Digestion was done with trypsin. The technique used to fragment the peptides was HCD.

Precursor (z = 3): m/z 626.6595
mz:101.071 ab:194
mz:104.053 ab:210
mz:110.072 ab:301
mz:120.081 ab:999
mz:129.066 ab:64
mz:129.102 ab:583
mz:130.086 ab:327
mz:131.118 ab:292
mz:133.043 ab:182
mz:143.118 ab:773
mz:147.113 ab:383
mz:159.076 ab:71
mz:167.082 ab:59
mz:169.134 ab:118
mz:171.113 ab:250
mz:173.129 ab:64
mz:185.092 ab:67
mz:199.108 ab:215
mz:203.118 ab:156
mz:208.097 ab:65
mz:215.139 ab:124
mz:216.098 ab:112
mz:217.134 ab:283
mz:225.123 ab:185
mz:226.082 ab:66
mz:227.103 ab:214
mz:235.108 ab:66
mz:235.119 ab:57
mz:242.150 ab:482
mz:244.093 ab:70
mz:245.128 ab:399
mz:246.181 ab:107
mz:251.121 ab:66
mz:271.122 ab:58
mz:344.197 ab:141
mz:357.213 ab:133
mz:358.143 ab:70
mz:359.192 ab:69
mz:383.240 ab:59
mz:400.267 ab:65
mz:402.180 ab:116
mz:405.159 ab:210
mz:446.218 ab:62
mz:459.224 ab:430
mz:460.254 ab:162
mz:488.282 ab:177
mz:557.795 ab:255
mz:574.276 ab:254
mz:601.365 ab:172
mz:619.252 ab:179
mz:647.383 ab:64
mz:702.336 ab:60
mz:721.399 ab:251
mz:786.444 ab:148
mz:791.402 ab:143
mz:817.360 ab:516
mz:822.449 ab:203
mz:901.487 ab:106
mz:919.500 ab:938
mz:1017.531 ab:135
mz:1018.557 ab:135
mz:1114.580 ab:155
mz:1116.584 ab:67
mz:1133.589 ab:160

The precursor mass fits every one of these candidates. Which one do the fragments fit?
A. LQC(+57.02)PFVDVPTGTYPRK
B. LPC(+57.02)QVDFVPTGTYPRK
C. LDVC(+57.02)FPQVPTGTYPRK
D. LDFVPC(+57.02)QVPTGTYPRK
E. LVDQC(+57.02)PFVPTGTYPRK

Option A.

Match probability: 99%
Fragment assignments: 120.081 immonium F, 919.500 y8, 129.102 y1-H2O, 242.150 b2, 459.224 PFVD internal, 147.113 y1, 130.086 y1-NH3, 721.399 y6, 405.159 C(+57.02)PF internal, 822.449 y7, 101.071 immonium Q, 225.123 b2-NH3, 133.043 immonium C(cam), 460.254 y8²⁺, 1133.589 y10, 344.197 PFV internal, 402.180 b3, 901.487 y8-H2O, 400.267 y3, 383.240 y3-NH3